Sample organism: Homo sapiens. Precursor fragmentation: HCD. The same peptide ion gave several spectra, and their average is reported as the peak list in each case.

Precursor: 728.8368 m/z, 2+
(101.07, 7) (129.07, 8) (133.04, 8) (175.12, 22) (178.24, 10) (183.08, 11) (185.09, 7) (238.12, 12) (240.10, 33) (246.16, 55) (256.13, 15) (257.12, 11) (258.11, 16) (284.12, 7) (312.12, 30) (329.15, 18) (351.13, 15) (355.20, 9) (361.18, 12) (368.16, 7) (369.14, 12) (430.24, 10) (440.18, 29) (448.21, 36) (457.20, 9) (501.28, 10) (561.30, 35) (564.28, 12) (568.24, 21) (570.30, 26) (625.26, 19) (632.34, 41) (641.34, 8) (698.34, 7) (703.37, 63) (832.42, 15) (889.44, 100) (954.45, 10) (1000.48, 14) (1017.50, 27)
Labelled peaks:
ion	m/z
y9	889.44
y7	703.37
y2	246.16
y6	632.34
y4	448.21
y5	561.30
int EQ-H2O	240.10
b3	312.12
b4	440.18
y10	1017.50
y1	175.12
b5	568.24
b6	625.26
int AEQ	329.15
int EQ	258.11
y8	832.42
y10-NH3	1000.48
y11-H2O 2+	564.28
y3	361.18
int QQ	257.12
b2	183.08
int AEQQ	457.20
Imm-Q	101.07
a3	284.12
Call: E(pyro)AEQQGEAALSDAR (confident)
PTMs: cyclisation to pyroglutamate on E1
Formula: C58H93N19O25
Backbone bonds with an ion: 12 of 13
Protein: Keratin, type II cuticular Hb5 (KRT85, P78386)
Protein positions: 369-382
Taxon: Homo sapiens
Stretches of unproven order: E1-A2